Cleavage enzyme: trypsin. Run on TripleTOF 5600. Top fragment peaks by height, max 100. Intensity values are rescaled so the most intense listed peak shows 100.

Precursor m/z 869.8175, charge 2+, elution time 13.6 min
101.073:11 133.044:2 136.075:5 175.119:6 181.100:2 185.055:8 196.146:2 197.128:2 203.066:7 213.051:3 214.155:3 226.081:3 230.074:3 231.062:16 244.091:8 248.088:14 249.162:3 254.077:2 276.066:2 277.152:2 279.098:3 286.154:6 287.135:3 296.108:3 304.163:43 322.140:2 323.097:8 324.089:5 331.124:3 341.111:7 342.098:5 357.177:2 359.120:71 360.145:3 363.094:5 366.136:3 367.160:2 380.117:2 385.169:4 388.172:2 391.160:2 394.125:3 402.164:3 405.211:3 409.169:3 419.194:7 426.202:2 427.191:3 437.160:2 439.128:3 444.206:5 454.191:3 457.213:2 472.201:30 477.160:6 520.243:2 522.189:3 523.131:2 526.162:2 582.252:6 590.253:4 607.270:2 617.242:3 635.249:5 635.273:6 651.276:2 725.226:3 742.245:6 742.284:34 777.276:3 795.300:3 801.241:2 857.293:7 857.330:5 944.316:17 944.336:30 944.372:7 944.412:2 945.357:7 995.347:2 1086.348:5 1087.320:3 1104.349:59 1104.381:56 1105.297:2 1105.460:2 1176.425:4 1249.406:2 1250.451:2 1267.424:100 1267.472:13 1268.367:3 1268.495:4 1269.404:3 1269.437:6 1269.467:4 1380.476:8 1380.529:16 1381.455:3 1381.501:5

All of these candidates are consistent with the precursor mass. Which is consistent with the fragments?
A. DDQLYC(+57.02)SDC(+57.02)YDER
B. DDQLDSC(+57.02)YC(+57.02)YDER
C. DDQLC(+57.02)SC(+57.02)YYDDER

DDQLYC(+57.02)SDC(+57.02)YDER (A).

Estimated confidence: near certain
Fragment assignments:
175.119: y1
304.163: y2
419.194: y3
582.252: y4
742.284: y5
857.293: y6
944.336: y7
1104.381: y8
1267.424: y9
1380.529: y10
231.062: b2
359.120: b3
472.201: b4
635.273: b5
795.300: b6
286.154: y2-H2O
287.135: y2-NH3
402.164: y3-NH3
1086.348: y8-H2O
1249.406: y9-H2O
213.051: b2-H2O
341.111: b3-H2O
342.098: b3-NH3
454.191: b4-H2O
777.276: b6-H2O
203.066: a2
331.124: a3
607.270: a5
244.091: internal-DQ
276.066: internal-DC(+57.02)
279.098: internal-YD
357.177: internal-DQL
405.211: internal-QLY
439.128: internal-DC(+57.02)Y
520.243: internal-DQLY
523.131: internal-C(+57.02)SDC(+57.02)
526.162: internal-YC(+57.02)SD
133.044: imm(C(cam))
136.075: imm(Y)